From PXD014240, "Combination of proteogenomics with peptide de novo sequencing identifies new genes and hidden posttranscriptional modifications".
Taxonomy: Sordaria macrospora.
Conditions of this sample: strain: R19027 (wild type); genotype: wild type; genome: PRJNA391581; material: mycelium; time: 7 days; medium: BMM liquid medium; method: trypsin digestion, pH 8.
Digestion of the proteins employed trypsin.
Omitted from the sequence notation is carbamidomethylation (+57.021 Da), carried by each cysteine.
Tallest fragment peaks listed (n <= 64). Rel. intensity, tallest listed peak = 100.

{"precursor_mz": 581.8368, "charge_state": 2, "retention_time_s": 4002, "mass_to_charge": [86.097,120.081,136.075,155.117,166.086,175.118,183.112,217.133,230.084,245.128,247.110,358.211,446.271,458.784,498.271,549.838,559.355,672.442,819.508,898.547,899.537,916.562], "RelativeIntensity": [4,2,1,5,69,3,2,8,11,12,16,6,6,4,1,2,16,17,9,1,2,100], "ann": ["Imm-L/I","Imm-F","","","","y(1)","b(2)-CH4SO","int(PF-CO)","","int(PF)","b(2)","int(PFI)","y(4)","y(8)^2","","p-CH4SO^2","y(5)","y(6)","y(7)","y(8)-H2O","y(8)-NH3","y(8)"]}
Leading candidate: VM[Oxidation]PFIISALR - 99%
Modified residues: oxidation on M2
Molecular formula: C54H91N13O13S
Calculated mass: 1161.6580 Da
Precursor error: +0.9 ppm
Explained intensity: 71%
Bond coverage: 6 of 9
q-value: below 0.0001
Protein match: MON2 protein (SMACR_03354, A0A8S8ZKV0)
Location: 261-270